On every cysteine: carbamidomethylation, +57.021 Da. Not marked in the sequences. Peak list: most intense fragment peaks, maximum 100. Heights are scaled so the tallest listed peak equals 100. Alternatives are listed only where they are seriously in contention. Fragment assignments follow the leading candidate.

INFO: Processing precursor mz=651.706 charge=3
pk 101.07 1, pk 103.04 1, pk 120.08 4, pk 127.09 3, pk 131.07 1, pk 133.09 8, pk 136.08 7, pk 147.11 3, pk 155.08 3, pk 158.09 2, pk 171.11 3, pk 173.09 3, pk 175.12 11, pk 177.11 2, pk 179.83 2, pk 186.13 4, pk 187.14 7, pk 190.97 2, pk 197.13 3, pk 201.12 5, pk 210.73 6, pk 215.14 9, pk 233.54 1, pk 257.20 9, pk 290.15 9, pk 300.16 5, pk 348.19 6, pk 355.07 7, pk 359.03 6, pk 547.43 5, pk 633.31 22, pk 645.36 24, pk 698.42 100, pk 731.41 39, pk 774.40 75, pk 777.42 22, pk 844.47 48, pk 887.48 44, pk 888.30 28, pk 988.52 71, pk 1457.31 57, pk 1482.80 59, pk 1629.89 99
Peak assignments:
y1 +R: 175.12
y2 +D: 290.15
y5 +ELI: 645.36
y6 +E: 774.40
y7 +L: 887.48
y8 +T: 988.52
y13: 1482.80
b2 +LT: 215.14
y1-NH3: 158.09
b2-H2O: 197.13
a2: 187.14
Q immonium: 101.07
Top candidate: LTAGKPIQGVTLEELIDR
Certainty: 90%
Next best: none
Modified residues: none; Backbone bonds with an ion: 8 of 17; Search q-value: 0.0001; Source protein: Uncharacterized protein (CHLRE_01g047800v5, A8HN52); Protein positions: 162-179; Organism: Chlamydomonas reinhardtii; Precursor neutral mass: 1952.096 Da

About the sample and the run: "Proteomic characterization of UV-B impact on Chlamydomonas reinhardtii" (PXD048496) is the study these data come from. The sample was prepared from Chlamydomonas reinhardtii. Conditions of this sample: material: cells, membrane-enriched pellet; treatment: control (UV-B blocked); time: 16 h; medium: High Salt Medium. The protein sample was treated with trypsin for digestion. Instrument used: Q Exactive HF.